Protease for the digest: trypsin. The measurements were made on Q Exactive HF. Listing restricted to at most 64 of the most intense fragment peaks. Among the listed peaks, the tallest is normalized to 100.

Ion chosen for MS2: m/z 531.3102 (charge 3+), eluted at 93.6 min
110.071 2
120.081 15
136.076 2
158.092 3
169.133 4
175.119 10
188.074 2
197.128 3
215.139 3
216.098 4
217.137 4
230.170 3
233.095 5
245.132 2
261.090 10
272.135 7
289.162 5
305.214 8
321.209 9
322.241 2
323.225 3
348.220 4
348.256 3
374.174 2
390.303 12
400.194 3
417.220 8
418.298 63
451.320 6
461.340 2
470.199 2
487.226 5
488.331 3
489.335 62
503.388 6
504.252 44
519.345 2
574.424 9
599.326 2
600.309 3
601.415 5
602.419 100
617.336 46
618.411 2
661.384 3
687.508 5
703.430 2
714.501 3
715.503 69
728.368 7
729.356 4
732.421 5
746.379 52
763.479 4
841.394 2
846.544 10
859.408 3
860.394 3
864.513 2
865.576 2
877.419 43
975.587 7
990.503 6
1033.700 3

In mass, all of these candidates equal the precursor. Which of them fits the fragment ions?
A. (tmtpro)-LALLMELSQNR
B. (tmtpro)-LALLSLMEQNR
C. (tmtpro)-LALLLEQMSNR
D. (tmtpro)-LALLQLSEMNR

A; (tmtpro)-LALLMELSQNR.

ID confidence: 0.99
Fragment assignments: 175.119 (y1), 289.162 (y2), 417.220 (y3), 504.252 (y4), 617.336 (y5), 746.379 (y6), 877.419 (y7), 990.503 (y8), 418.298 (b1), 489.335 (b2), 602.419 (b3), 715.503 (b4), 846.544 (b5), 975.587 (b6), 158.092 (y1-NH3), 272.135 (y2-NH3), 400.194 (y3-NH3), 487.226 (y4-NH3), 599.326 (y5-H2O), 600.309 (y5-NH3), 728.368 (y6-H2O), 729.356 (y6-NH3), 859.408 (y7-H2O), 860.394 (y7-NH3), 390.303 (a1), 461.340 (a2), 574.424 (a3), 687.508 (a4), 216.098 (int(SQ)), 217.137 (int(LM-CO)), 233.095 (int(ME-CO)), 245.132 (int(LM)), 261.090 (int(ME)), 374.174 (int(LME)), 305.214 (tag ion)